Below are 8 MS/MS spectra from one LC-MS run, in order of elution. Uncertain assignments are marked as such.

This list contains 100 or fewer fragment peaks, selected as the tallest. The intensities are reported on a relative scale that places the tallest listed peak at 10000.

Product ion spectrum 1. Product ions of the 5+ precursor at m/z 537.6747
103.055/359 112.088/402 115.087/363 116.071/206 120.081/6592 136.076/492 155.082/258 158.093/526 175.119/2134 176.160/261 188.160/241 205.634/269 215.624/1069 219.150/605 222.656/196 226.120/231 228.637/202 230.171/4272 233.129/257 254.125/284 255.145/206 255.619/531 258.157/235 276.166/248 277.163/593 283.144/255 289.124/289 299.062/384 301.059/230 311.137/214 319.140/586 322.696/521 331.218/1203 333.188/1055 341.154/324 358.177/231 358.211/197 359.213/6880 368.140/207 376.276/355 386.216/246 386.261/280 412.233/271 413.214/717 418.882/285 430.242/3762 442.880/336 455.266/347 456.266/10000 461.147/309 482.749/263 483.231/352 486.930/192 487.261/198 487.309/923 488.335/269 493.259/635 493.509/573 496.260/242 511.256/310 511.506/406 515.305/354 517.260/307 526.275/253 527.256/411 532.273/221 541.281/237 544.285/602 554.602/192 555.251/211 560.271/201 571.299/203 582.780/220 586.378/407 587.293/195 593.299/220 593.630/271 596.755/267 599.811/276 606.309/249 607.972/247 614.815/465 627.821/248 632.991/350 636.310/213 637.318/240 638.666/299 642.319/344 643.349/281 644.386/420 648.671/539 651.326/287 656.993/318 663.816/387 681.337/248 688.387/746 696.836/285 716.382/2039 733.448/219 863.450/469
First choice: (tmt)-EPPYFVEK(tmt)PQSQDVNPGTR and a calcium ion in place of two protons (+37.947 Da), position not fixed by the fragments
How sure: 90%
Protein's organism: Mus musculus | Precursor neutral mass: 2683.337 Da
Ion assignments:
m/z 456.266: b2
m/z 359.213: b1
m/z 120.081: immonium F
m/z 230.171: tag ion
m/z 430.242: y4
m/z 175.119: y1
m/z 716.382: b4
m/z 331.218: a1
m/z 215.624: y4 2+
m/z 333.188: y3
m/z 487.309: internal EK(tmt)
m/z 688.387: a4
m/z 413.214: y4-NH3
m/z 544.285: y5
m/z 158.093: y1-NH3
m/z 136.076: immonium Y
m/z 863.450: b5
m/z 527.256: y5-NH3
m/z 586.378: internal VEK(tmt)
m/z 112.088: immonium R-NH3
m/z 656.993: y15 3+
m/z 643.349: y6
m/z 412.233: y4-H2O
m/z 155.082: internal PG
m/z 283.144: internal YF-CO
m/z 526.275: y5-H2O
m/z 276.166: y2
m/z 607.972: y14 3+
m/z 258.157: y2-H2O
m/z 358.177: internal PPY
m/z 226.120: internal PQ
m/z 733.448: internal FVEK(tmt)
m/z 311.137: internal YF

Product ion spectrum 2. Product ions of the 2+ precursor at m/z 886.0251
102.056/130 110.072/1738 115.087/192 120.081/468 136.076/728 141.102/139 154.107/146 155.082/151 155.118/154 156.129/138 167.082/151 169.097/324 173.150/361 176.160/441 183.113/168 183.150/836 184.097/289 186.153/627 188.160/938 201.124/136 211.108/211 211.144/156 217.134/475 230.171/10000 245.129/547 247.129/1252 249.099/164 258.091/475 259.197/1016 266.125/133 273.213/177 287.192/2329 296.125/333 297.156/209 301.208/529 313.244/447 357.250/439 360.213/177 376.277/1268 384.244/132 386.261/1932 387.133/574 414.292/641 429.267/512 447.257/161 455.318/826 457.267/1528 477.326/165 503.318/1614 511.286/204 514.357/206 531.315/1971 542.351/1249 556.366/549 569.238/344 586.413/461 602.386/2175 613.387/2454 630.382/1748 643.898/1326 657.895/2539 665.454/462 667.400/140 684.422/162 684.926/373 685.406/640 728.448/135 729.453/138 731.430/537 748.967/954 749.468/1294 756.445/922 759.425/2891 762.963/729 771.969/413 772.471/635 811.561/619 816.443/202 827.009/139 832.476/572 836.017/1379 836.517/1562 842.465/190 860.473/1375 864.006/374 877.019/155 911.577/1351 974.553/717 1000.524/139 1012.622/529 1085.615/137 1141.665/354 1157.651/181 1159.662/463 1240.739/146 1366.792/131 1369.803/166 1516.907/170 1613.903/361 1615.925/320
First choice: (tmt)-GPFVETPK(succ)PIK(tmt)
How sure: 90%
Precursor error: +1.3 ppm | Explained intensity: 44% | Cleavages seen: 8 of 10 | Protein's organism: Mus musculus | Precursor neutral mass: 1770.036 Da
Ion assignments:
m/z 230.171: tag ion
m/z 759.425: b5
m/z 287.192: b1
m/z 602.386: a4
m/z 531.315: b3
m/z 630.382: b4
m/z 503.318: a3
m/z 860.473: b6
m/z 911.577: y5
m/z 376.277: y1
m/z 259.197: a1
m/z 685.406: y9-H2O 2+
m/z 832.476: a6
m/z 731.430: a5
m/z 1012.622: y6
m/z 120.081: immonium F
m/z 586.413: y3
m/z 1141.665: y7
m/z 842.465: b6-H2O
m/z 1369.803: y9-H2O
m/z 877.019: parent-H2O 2+
m/z 1240.739: y8
m/z 384.244: b2
m/z 102.056: immonium E

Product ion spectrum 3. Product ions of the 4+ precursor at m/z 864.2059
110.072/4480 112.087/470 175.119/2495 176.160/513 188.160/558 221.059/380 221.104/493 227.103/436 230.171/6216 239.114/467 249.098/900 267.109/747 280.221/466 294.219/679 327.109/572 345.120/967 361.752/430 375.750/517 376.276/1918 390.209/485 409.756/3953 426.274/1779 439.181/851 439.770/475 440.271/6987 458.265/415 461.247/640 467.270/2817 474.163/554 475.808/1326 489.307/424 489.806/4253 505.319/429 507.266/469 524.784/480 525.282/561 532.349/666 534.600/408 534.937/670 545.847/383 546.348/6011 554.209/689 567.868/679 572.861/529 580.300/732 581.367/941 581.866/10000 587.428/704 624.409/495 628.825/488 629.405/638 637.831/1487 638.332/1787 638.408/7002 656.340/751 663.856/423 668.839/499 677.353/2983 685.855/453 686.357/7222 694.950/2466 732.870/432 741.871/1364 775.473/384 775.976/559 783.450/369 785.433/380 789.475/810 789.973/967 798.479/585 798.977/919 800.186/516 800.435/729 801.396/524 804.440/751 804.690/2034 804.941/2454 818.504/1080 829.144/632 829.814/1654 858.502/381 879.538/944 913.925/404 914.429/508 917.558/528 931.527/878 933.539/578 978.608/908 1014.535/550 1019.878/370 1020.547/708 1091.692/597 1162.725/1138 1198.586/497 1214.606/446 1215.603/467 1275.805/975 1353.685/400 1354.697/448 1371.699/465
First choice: unknown
Precursor neutral mass: 3452.794 Da

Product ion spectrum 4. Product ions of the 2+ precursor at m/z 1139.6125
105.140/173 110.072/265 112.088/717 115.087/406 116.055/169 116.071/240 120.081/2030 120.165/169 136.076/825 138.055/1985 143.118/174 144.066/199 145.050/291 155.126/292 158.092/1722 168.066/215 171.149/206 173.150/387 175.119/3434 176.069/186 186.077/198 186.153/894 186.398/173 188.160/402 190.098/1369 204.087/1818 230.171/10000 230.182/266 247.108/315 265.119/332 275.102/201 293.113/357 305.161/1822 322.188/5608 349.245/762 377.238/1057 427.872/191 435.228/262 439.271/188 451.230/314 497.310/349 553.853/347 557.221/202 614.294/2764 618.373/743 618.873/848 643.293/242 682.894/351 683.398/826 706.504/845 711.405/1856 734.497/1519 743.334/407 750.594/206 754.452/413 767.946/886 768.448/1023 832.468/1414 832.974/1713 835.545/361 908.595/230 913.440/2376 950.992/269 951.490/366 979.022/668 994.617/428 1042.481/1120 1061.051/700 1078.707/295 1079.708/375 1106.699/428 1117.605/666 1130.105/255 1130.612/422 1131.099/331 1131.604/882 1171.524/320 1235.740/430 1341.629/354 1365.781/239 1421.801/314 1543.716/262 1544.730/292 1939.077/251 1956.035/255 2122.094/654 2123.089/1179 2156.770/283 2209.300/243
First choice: (tmt)-FK(tmt)TTGLEEGIEYEFR as its M+1 isotope
How sure: 99%
Explained intensity: 73% | Cleavages seen: 13 of 14 | Protein's organism: Mus musculus | Precursor neutral mass: 2277.210 Da (M+1 peak)
Ion assignments:
m/z 230.171: tag ion
m/z 322.188: y2
m/z 175.119: y1
m/z 614.294: y4
m/z 913.440: y7
m/z 120.081: immonium F
m/z 711.405: b9 2+
m/z 305.161: y2-NH3
m/z 158.092: y1-NH3
m/z 832.974: b11 2+ M+1
m/z 734.497: b2
m/z 832.468: b11 2+
m/z 1042.481: y8
m/z 377.238: b1
m/z 768.448: b10 2+ M+1
m/z 767.946: b10 2+
m/z 618.873: b7 2+ M+1
m/z 706.504: a2
m/z 683.398: b8 2+ M+1
m/z 136.076: immonium Y
m/z 349.245: a1
m/z 618.373: b7 2+
m/z 112.088: immonium R-NH3
m/z 1235.740: b7
m/z 1106.699: b6
m/z 1130.612: parent-H2O 2+ M+1
m/z 743.334: y5
m/z 1079.708: a6 M+1
m/z 951.490: y14 2+ M+1
m/z 835.545: b3
m/z 293.113: internal EY
m/z 1341.629: y11
m/z 682.894: b8 2+
m/z 265.119: internal EY-CO
m/z 1171.524: y9
m/z 1421.801: b9
m/z 451.230: y3
m/z 1078.707: a6
m/z 1544.730: y13 M+1
m/z 950.992: y14 2+
m/z 1543.716: y13
m/z 1956.035: b13
m/z 1130.105: parent-H2O 2+
m/z 275.102: internal EY-H2O

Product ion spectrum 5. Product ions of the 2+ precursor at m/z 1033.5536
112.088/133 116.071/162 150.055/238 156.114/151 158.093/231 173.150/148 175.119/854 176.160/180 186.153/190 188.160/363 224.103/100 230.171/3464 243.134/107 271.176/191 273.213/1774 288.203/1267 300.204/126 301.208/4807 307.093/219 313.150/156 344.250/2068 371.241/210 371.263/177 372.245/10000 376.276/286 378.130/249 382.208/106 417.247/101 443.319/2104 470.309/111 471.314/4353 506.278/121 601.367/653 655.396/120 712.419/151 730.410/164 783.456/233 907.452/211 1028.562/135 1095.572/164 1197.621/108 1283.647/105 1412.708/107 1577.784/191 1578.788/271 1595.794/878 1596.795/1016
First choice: unassigned
Precursor neutral mass: 2065.093 Da

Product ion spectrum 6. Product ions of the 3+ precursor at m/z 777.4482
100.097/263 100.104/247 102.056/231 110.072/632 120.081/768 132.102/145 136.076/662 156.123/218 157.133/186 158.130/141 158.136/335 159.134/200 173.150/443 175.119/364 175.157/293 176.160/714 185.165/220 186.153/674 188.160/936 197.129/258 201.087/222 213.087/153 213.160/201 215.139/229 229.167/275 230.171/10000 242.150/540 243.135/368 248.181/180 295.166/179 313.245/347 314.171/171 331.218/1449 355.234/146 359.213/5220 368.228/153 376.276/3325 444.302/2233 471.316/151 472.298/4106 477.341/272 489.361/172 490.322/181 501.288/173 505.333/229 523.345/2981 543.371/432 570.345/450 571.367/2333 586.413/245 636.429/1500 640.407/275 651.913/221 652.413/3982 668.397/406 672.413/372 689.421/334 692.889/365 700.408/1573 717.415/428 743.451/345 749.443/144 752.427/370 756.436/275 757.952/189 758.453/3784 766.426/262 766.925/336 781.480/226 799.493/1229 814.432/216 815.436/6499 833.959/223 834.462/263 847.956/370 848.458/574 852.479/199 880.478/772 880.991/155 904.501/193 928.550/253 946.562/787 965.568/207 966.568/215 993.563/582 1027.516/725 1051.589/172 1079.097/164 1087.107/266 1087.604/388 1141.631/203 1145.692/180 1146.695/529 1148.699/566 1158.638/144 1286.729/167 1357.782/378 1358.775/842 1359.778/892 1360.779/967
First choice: unknown
Precursor neutral mass: 2329.323 Da

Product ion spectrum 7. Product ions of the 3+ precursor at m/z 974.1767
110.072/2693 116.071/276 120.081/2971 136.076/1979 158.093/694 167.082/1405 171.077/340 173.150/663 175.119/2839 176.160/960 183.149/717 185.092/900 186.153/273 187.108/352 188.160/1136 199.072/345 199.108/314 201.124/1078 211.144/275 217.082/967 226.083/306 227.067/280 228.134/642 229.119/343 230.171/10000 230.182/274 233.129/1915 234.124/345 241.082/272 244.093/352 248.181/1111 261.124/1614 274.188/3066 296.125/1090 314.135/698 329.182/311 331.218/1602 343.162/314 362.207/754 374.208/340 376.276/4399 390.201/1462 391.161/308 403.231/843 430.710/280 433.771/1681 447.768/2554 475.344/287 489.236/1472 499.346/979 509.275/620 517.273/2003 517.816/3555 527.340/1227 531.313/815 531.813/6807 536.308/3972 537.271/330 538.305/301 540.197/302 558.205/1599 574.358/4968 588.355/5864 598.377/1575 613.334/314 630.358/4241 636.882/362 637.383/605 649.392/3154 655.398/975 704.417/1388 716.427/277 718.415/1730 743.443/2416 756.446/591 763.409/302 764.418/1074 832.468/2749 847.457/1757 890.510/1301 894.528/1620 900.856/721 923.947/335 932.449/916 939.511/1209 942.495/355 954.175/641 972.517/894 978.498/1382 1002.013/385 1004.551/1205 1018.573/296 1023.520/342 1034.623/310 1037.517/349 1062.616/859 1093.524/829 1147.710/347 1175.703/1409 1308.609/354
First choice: (tmt)-C(cam)FK(tmt)PALPYLDVDM(ox)MDIC(cam)K(tmt) as its M+1 isotope
How sure: 55%
Could also be: (tmt)-C(cam)FK(tmt)PALPYLDVDMM(ox)DIC(cam)K(tmt) as its M+1 isotope (45%)
Precursor neutral mass: 2919.508 Da (M+1 peak)
Ion assignments, assuming the first:
m/z 230.171: tag ion
m/z 531.813: b5 2+
m/z 588.355: b6 2+
m/z 376.276: y1
m/z 536.308: y2
m/z 649.392: y3
m/z 120.081: immonium F
m/z 832.468: b10 2+
m/z 447.768: b3 2+
m/z 136.076: immonium Y
m/z 718.415: b8 2+
m/z 894.528: b3
m/z 489.236: internal PYLD
m/z 390.201: b1
m/z 1175.703: b6
m/z 978.498: y6-CH4SO
m/z 939.511: b12 2+
m/z 764.418: y4
m/z 1062.616: b5
m/z 1093.524: y7-CH4SO
m/z 362.207: a1
m/z 509.275: a2
m/z 637.383: b7 2+ M+1
m/z 636.882: b7 2+
m/z 1147.710: a6
m/z 374.208: internal LPY
m/z 537.271: b2
m/z 1034.623: a5

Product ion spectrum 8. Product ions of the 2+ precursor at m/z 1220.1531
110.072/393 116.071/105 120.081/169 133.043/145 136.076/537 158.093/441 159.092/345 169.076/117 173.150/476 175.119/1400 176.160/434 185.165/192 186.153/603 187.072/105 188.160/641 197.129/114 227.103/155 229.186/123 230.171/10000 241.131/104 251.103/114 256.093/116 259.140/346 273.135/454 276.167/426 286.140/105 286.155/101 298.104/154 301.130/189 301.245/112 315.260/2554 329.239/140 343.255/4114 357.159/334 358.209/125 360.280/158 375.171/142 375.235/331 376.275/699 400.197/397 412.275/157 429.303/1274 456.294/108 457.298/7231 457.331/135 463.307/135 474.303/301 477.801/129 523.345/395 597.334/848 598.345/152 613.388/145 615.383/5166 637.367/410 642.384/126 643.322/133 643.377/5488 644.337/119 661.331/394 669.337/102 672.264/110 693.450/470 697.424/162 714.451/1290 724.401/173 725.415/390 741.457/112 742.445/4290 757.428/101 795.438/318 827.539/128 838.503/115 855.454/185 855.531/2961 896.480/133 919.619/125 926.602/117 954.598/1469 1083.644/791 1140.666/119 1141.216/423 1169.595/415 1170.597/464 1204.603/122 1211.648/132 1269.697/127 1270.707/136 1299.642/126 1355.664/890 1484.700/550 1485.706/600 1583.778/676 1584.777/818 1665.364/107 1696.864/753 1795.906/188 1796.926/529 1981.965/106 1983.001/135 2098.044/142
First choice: (tmt)-LNWVIVEGEC(cam)LTASYVVTR as its M+1 isotope
How sure: 99%
Explained intensity: 84% | Cleavages seen: 17 of 18 | Protein's organism: Mus musculus | Precursor neutral mass: 2438.292 Da (M+1 peak)
Ion assignments:
m/z 230.171: tag ion
m/z 457.298: b2
m/z 643.377: b3
m/z 615.383: a3
m/z 742.445: b4
m/z 343.255: b1
m/z 855.531: b5
m/z 315.260: a1
m/z 954.598: b6
m/z 175.119: y1
m/z 714.451: a4
m/z 429.303: a2
m/z 1355.664: y12
m/z 1584.777: y14 M+1
m/z 1083.644: b7
m/z 1696.864: y15
m/z 1583.778: y14
m/z 1485.706: y13 M+1
m/z 1484.700: y13
m/z 136.076: immonium Y
m/z 1170.597: y10 M+1
m/z 273.135: internal NW-CO
m/z 158.093: y1-NH3
m/z 276.167: y2
m/z 1169.595: y10
m/z 637.367: y5
m/z 400.197: internal NWV
m/z 725.415: b4-NH3
m/z 259.140: y2-NH3
m/z 159.092: immonium W
m/z 357.159: internal C(cam)LT-H2O
m/z 375.235: y3
m/z 795.438: y7
m/z 474.303: y4
m/z 301.130: internal NW
m/z 724.401: y6
m/z 133.043: immonium C(cam)
m/z 375.171: internal C(cam)LT
m/z 1270.707: b9 M+1
m/z 896.480: y8
m/z 827.539: a5
m/z 1269.697: b9
m/z 358.209: y3-NH3
m/z 1140.666: b8
m/z 926.602: a6
m/z 838.503: b5-NH3
m/z 251.103: internal SY
m/z 456.294: y4-H2O
m/z 286.140: internal VEG
m/z 187.072: internal EG
m/z 286.155: internal WV

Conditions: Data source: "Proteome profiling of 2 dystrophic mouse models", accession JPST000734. The sample analysed here came from Mus musculus. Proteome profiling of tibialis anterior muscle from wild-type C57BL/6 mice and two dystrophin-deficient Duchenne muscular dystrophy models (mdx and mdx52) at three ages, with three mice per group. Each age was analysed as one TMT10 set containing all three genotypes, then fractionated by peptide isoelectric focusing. Sample conditions: strain: C57BL/6 background; material: tibialis anterior muscle; health: mixed: healthy and Duchenne muscular dystrophy models; time: 16 weeks of age; multiplexed genotypes: wild type, mdx, mdx52 (3 mice each); fraction: IEF fraction 55. The proteins underwent trypsin digestion. These are HCD spectra acquired on Q Exactive.